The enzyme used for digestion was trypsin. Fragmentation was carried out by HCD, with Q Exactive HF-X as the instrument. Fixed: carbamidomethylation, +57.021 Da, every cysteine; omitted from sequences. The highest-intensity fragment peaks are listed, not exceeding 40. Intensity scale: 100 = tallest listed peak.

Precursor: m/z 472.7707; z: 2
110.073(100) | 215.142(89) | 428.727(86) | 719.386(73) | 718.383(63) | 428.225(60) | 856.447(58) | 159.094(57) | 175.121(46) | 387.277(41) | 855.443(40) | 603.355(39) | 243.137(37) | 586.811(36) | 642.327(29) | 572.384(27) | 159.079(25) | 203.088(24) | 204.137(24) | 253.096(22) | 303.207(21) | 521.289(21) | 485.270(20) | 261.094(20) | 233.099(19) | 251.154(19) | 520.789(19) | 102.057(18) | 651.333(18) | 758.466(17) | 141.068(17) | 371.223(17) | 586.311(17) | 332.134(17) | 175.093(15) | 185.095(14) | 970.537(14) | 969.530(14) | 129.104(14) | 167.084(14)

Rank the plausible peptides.
GEWVGIVGK
Probability correct: 98%

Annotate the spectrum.
204.137 -> y2; 303.207 -> y3; 572.384 -> y6; 758.466 -> y7; 642.327 -> b6; 129.104 -> y1-18; 371.223 -> y7-17(2+); 159.079 -> a2; 102.057 -> imm. E; 159.094 -> imm. W
Likely co-fragmented peptide: IEMALHDTDVLR, charge 3, m/z 471.59; its peaks: 175.121 -> y1; 243.137 -> b2; 387.277 -> y3; 603.355 -> y5; 718.383 -> y6; 855.443 -> y7